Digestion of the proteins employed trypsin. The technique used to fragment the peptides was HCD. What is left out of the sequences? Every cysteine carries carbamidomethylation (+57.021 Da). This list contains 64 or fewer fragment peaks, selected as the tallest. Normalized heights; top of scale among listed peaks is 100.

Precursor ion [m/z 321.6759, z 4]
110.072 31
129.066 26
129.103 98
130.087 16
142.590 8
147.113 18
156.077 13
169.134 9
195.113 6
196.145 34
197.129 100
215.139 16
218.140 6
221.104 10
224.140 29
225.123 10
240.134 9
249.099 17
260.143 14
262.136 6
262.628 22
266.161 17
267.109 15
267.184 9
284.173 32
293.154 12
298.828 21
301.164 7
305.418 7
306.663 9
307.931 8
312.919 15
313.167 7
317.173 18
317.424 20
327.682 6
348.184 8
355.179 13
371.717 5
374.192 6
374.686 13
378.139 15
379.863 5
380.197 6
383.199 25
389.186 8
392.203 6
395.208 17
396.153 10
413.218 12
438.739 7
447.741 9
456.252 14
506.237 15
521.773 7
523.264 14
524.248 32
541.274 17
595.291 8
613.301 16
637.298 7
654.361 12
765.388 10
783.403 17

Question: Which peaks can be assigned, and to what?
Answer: immonium H = 110.072 | y1-H2O = 129.103 | y1-NH3 = 130.087 | y2(2+) = 142.590 | y1 = 147.113 | b2-H2O = 224.140 | b2-NH3 = 225.123 | internal-EH-H2O = 249.099 | internal-MK = 260.143 | y4-H2O(2+) = 262.136 | y4-NH3(2+) = 262.628 | y2-H2O = 266.161 | internal-EH = 267.109 | y2 = 284.173 | b5-H2O(2+) = 306.663 | precursor-H2O(4+) = 317.173 | precursor-NH3(4+) = 317.424 | y5(2+) = 327.682 | y8(3+) = 348.184 | b3-H2O = 355.179 | b9(3+) = 379.863 | b9(3+) 13C = 380.197 | y6-H2O(2+) = 383.199 | internal-MKE = 389.186 | y6(2+) = 392.203 | y3-H2O = 395.208 | y3 = 413.218 | y7-NH3(2+) = 447.741 | y7(2+) = 456.252 | y8(2+) = 521.773 | y4-H2O = 523.264 | y4-NH3 = 524.248 | y4 = 541.274 | b5-NH3 = 613.301 | y5 = 654.361 | y6-H2O = 765.388 | y6 = 783.403

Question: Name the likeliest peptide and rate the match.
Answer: QIMKEIQEHK [0.99]

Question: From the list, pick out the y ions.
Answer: y1, y2, y3, y4, y5, y6, y7 and y8.

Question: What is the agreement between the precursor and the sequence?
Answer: The mass error is +3.2 ppm, as the calculated m/z is 321.6749.

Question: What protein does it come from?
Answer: Septin-7 (SEPTIN7, Q16181), residues 210 to 219.